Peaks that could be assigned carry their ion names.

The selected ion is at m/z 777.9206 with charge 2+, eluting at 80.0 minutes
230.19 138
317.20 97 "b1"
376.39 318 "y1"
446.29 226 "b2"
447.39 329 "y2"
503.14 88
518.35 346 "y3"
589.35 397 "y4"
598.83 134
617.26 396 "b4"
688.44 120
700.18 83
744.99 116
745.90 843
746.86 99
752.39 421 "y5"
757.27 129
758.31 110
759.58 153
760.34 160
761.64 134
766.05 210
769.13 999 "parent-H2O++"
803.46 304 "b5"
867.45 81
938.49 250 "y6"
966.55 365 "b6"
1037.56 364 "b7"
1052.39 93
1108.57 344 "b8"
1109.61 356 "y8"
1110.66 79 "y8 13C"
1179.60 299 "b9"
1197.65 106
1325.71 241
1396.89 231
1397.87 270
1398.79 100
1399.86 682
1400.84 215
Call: [TMT6plex]-SEGNWYAAAK[TMT6plex] [0.99]
Error: +1.5 ppm; Share of listed intensity explained: 57%; Bonds covered: 8 of 9; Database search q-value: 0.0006; Protein's organism: Paratrimastix pyriformis; Residues the ladder does not order: G3-N4

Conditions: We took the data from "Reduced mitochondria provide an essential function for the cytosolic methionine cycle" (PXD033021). The sample derives from Paratrimastix pyriformis. Experimental condition: material: cells; tmt channels: differential centrifugation subcellular fractions (LOPIT). The protease used was trypsin. Data were collected with CID fragmentation on Orbitrap Fusion. Fragment tolerance: 0.5 m/z.